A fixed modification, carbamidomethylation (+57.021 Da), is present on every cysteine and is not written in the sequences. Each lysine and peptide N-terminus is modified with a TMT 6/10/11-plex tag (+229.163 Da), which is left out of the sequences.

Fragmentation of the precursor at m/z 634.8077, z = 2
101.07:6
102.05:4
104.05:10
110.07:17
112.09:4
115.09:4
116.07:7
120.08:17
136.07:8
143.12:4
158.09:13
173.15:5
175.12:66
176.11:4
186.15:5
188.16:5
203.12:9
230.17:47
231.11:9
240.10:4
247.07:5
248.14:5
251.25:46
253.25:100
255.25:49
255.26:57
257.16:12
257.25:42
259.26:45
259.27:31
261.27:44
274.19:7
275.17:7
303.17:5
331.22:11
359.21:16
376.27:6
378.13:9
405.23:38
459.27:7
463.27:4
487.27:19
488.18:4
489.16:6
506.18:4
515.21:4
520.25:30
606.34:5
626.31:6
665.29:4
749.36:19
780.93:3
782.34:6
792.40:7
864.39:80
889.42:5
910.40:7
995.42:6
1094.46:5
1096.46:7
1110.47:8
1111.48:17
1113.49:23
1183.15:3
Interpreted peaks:
y1 175.12
y2 274.19
y3 405.23
y4 520.25
y6 782.34
y7 910.40
b1 359.21
b2 487.27
b4 749.36
b5 864.39
b6 995.42
y1-NH3 158.09
y2-NH3 257.16
a1 331.22
a2 459.27
a3 606.34
FDD internal 378.13
QFDD internal 506.18
Imm-Q 101.07
Imm-E 102.05
Imm-M 104.05
Imm-R-NH3 112.09
Imm-F 120.08
cleaved tag 230.17
Ranking: {"EQFDDMVR": 0.99}
Molecular formula: C51[13C]4H86N13[15N]O18S
Monoisotopic mass: 1267.6070 Da
Precursor error: -4.8 ppm
Explained intensity: 41%
Cleavages seen: 6 of 7
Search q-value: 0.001
Protein: Ropporin-1-like protein (MGAL_10B036629, A0A8B6FG53)
Protein positions: 111-118
Organism: Mytilus galloprovincialis
Neutral mass: 1267.601 Da
Order not fixed by the main ion series: F3-D4

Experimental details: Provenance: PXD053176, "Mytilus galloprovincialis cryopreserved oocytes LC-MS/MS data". Biological source: Mytilus galloprovincialis. The study tests how two cryoprotectants, dimethyl sulfoxide and ethylene glycol, affect Mediterranean mussel oocytes, either alone with flash freezing or followed by monitored slow freezing, against seawater controls. Oocytes from four females were split into five treatments. The 20 samples were TMT-labelled and pooled, so each run holds a mix of conditions. Sample details: material: oocytes; multiplexed conditions: seawater control, DMSO 1.5 M, ethylene glycol 1.5 M, each cryoprotectant with flash freezing or monitored slow freezing; fraction: 1. Enzyme used for proteolysis: trypsin. The experiment used LTQ Orbitrap Elite as its mass spectrometer.